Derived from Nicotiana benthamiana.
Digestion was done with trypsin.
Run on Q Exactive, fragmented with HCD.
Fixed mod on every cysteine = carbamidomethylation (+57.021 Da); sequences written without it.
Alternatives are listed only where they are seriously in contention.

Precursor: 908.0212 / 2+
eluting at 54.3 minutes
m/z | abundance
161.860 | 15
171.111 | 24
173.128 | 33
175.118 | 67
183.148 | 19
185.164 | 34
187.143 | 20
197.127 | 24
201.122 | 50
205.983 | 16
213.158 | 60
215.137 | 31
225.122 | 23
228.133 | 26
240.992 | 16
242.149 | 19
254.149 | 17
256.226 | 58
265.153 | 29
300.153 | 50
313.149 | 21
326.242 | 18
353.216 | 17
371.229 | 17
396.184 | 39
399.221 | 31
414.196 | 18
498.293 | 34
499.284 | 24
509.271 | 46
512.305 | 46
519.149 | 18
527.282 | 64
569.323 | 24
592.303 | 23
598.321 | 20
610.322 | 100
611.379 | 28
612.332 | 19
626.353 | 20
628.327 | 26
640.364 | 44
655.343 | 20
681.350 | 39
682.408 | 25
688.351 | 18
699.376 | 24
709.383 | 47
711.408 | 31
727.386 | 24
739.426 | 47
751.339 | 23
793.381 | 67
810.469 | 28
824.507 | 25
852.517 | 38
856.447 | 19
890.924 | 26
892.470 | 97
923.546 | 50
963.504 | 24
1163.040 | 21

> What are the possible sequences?
LVIADVAGLAPGTGTLTVF
P(correct): 0.99

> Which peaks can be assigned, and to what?
y9+ (892.470) | int. PGTGTL (527.282) | b2+ (213.158) | b10+ (923.546) | int. IAD (300.153) | b8+ (739.426) | b5+ (512.305) | b9+ (852.517) | a2+ (185.164) | int. VIAD (399.221) | y2+ (265.153) | b6+ (611.379) | int. VAG (228.133) | b7+ (682.408) | y10+ (963.504) | int. PGTG (313.149) | int. AGL (242.149) | b3+ (326.242) | int. PGTGT (414.196)